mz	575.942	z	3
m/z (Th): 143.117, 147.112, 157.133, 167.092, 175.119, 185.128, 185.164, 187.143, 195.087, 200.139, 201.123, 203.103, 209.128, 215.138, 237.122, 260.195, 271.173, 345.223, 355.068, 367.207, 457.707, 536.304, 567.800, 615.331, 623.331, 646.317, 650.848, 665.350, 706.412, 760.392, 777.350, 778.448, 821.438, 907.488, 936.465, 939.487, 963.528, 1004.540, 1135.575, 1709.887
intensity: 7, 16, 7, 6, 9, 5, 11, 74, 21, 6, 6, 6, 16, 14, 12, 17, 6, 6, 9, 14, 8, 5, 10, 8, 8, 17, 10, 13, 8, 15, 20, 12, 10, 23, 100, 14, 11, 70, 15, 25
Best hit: GHNVGSLFHMADDLGR
Probability: 0.90
Calculated monoisotopic mass: 1724.8053 Da; Intensity explained: 13%; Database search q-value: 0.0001; Measured neutral mass: 1724.804 Da
Peak annotations: 167.092 a2 | 175.119 y1 | 195.087 b2 | 345.223 y3 | 457.707 y8++ | 646.317 y6 | 777.350 y7

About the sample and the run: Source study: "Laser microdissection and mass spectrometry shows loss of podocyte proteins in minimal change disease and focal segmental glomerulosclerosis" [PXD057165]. Origin (species): Homo sapiens. Digestion was done with trypsin. The spectra were recorded on Q Exactive.